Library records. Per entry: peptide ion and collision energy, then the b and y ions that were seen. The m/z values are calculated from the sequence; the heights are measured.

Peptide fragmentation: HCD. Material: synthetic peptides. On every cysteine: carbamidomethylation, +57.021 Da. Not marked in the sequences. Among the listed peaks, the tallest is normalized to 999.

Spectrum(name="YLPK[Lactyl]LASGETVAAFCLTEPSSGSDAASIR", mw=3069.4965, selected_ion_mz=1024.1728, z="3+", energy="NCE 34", peaks=[(175.119, 158, "y1"), (277.155, 32, "b2"), (288.203, 81, "y2"), (375.235, 81, "y3"), (446.272, 29, "y4"), (517.309, 164, "y5"), (524.257, 87, "y11^2"), (574.324, 31, "b4"), (651.851, 37, "b12^2"), (687.408, 31, "b5"), (719.368, 24, "y7"), (758.445, 53, "b6"), (776.390, 69, "y8"), (845.477, 30, "b7"), (863.422, 84, "y9"), (947.985, 18, "b17^2"), (950.454, 90, "y10"), (1047.506, 999, "y11"), (1132.589, 35, "b10"), (1176.549, 136, "y12"), (1277.597, 179, "y13"), (1302.694, 23, "b12"), (1390.681, 70, "y14")])

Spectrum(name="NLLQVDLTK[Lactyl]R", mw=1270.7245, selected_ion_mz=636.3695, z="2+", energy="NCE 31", peaks=[(175.119, 164, "y1"), (228.134, 999, "b2"), (341.218, 556, "b3"), (375.235, 109, "y2"), (469.277, 67, "b4"), (476.283, 189, "y3"), (549.314, 6, "b9^2"), (568.345, 12, "b5"), (589.367, 327, "y4"), (704.394, 747, "y5"), (803.462, 814, "y6"), (931.521, 945, "y7"), (1044.605, 617, "y8"), (1097.620, 9, "b9"), (1157.689, 4, "y9")])

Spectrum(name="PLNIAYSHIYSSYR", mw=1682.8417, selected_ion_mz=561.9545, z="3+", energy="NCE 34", peaks=[(175.119, 275, "y1"), (211.144, 309, "b2"), (325.187, 348, "b3"), (338.182, 144, "y2"), (425.214, 42, "y3"), (438.271, 52, "b4"), (448.735, 43, "b8^2"), (463.230, 247, "y7^2"), (506.746, 166, "y8^2"), (509.308, 46, "b5"), (512.246, 276, "y4"), (588.278, 120, "y9^2"), (623.796, 255, "y10^2"), (672.372, 46, "b6"), (675.310, 999, "y5"), (680.338, 108, "y11^2"), (737.360, 210, "y12^2"), (759.404, 41, "b7"), (788.394, 602, "y6"), (793.902, 98, "y13^2"), (896.462, 41, "b8"), (925.453, 316, "y7"), (1012.485, 527, "y8"), (1175.548, 402, "y9"), (1246.585, 457, "y10"), (1359.669, 35, "y11")])

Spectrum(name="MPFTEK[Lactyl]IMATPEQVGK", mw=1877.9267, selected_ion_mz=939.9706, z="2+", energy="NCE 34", peaks=[(147.113, 139, "y1"), (204.134, 325, "y2"), (229.101, 118, "b2"), (303.203, 255, "y3"), (376.169, 407, "b3"), (431.261, 146, "y4"), (477.217, 124, "b4"), (560.304, 40, "y5"), (561.272, 24, "b9^2"), (606.259, 133, "b5"), (657.357, 999, "y6"), (758.404, 321, "y7"), (806.375, 272, "b6"), (829.441, 294, "y8"), (874.450, 73, "y15^2"), (919.459, 222, "b7"), (960.482, 597, "y9"), (1050.500, 57, "b8"), (1073.566, 400, "y10"), (1121.537, 86, "b9"), (1222.585, 61, "b10"), (1273.682, 180, "y11"), (1402.725, 104, "y12"), (1448.680, 23, "b12"), (1503.772, 142, "y13"), (1650.841, 59, "y14")])

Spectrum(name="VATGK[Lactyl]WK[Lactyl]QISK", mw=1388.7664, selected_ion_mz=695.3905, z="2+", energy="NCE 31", peaks=[(147.113, 152, "y1"), (171.113, 999, "b2"), (234.145, 2, "y2"), (272.160, 333, "b3"), (329.182, 61, "b4"), (338.205, 2, "y5^2"), (347.229, 6, "y3"), (358.192, 9, "b6^2"), (431.245, 1, "y6^2"), (458.250, 10, "b7^2"), (475.287, 1, "y4"), (529.298, 49, "b5"), (531.303, 1, "y7^2"), (559.814, 293, "y8^2"), (578.822, 4, "b9^2"), (610.338, 518, "y9^2"), (622.338, 2, "b10^2"), (715.377, 69, "b6"), (915.493, 24, "b7"), (1043.552, 1, "b8"), (1118.620, 419, "y8"), (1219.668, 696, "y9"), (1243.668, 3, "b10")])

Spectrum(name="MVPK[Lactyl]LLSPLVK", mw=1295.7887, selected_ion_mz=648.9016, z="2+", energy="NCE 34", peaks=[(147.113, 356, "y1"), (231.116, 100, "b2"), (246.181, 113, "y2"), (456.318, 269, "y4"), (533.847, 999, "y9^2"), (543.350, 145, "y5"), (656.434, 154, "y6"), (769.518, 305, "y7"), (969.634, 139, "y8"), (1066.687, 522, "y9")])

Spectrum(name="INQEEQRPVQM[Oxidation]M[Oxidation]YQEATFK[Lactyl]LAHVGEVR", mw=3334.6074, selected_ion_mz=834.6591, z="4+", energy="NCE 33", peaks=[(175.119, 487, "y1"), (228.134, 453, "b2"), (274.187, 639, "y2"), (348.693, 189, "y6^2"), (356.193, 165, "b3"), (384.212, 71, "y7^2"), (460.251, 440, "y4"), (485.235, 123, "b4"), (540.812, 155, "y9^2"), (559.320, 477, "y5"), (614.346, 263, "y10^2"), (664.870, 214, "y11^2"), (696.379, 773, "y6"), (700.388, 257, "y12^2"), (764.910, 297, "y13^2"), (767.416, 999, "y7"), (813.400, 92, "y20^3"), (828.939, 180, "y14^2"), (865.433, 120, "y21^3"), (880.500, 778, "y8"), (898.438, 188, "b7"), (908.120, 140, "y22^3"), (910.471, 216, "y15^2"), (951.134, 131, "y23^3"), (978.469, 86, "b24^3"), (983.988, 115, "y16^2"), (994.148, 170, "y24^3"), (1036.834, 76, "y25^3"), (1057.506, 82, "y17^2"), (1074.848, 105, "y26^3"), (1080.616, 583, "y9"), (1094.559, 195, "b9"), (1227.684, 373, "y10"), (1328.732, 275, "y11"), (1399.769, 205, "y12"), (1528.812, 197, "y13")])

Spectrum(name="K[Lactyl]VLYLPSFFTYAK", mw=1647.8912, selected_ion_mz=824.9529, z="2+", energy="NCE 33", peaks=[(147.113, 99, "y1"), (218.150, 47, "y2"), (300.192, 705, "b2"), (381.213, 111, "y3"), (413.276, 611, "b3"), (482.261, 157, "y4"), (576.339, 89, "b4"), (629.329, 99, "y5"), (776.398, 77, "y6"), (960.483, 999, "y8"), (1073.567, 261, "y9"), (1236.630, 226, "y10"), (1349.714, 361, "y11")])

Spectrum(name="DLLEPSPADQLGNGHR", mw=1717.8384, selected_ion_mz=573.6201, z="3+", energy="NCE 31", peaks=[(175.119, 395, "y1"), (229.118, 958, "b2"), (270.635, 22, "y5^2"), (342.202, 271, "b3"), (369.199, 99, "y3"), (391.207, 30, "y7^2"), (448.720, 8, "y8^2"), (483.242, 59, "y4"), (484.239, 90, "y9^2"), (532.765, 999, "y10^2"), (540.264, 366, "y5"), (576.281, 221, "y11^2"), (624.808, 798, "y12^2"), (653.348, 147, "y6"), (655.330, 24, "b6"), (689.329, 102, "y13^2"), (745.871, 75, "y14^2"), (781.406, 197, "y7"), (802.413, 15, "y15^2"), (896.433, 150, "y8"), (938.447, 8, "b9"), (967.470, 154, "y9"), (1064.523, 238, "y10"), (1066.505, 24, "b10"), (1151.555, 113, "y11"), (1248.608, 23, "y12")])

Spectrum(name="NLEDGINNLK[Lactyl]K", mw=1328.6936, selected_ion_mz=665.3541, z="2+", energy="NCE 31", peaks=[(147.113, 534, "y1"), (228.134, 999, "b2"), (347.229, 783, "y2"), (357.177, 411, "b3"), (460.313, 165, "y3"), (472.204, 41, "b4"), (487.269, 21, "y8^2"), (529.225, 29, "b5"), (551.791, 26, "y9^2"), (574.356, 154, "y4"), (642.309, 65, "b6"), (688.399, 592, "y5"), (756.352, 41, "b7"), (801.483, 81, "y6"), (858.504, 628, "y7"), (973.531, 772, "y8"), (1102.574, 828, "y9"), (1215.658, 44, "y10")])